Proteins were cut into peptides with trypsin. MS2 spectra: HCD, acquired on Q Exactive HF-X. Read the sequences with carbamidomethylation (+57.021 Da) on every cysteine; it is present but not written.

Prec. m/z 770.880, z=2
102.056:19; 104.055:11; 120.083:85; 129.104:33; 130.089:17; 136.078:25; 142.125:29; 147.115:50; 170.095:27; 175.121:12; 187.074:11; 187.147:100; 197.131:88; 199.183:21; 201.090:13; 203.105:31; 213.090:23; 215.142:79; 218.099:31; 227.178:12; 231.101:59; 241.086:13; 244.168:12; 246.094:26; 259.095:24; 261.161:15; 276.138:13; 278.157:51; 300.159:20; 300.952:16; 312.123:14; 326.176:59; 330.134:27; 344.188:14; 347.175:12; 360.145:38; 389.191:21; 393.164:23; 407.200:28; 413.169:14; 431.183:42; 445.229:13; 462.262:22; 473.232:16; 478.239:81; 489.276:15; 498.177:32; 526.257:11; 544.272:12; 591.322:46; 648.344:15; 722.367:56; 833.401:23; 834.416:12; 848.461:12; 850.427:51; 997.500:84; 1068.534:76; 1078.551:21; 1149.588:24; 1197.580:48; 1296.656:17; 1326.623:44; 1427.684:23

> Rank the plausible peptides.
  ITEEAFQMIAEMK | strong

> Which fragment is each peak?
102.056: Imm-E
104.055: Imm-M
120.083: Imm-F
129.104: y1-H2O
130.089: y1-NH3
147.115: y1
187.147: a2
197.131: b2-H2O
201.090: int. EA
203.105: int. TE-CO
213.090: int. TE-H2O
215.142: b2
231.101: int. TE
241.086: int. EE-H2O
259.095: int. EE
276.138: int. FQ
278.157: y2
312.123: int. EEA-H2O
326.176: b3-H2O
330.134: int. EEA
344.188: b3
347.175: int. AFQ
360.145: int. TEE
389.191: y3-H2O
407.200: y3
431.183: int. TEEA
473.232: b4
478.239: y4
526.257: b5-H2O
544.272: b5
591.322: y5
722.367: y6
833.401: y7-NH3
850.427: y7
997.500: y8
1068.534: y9
1197.580: y10
1326.623: y11
1427.684: y12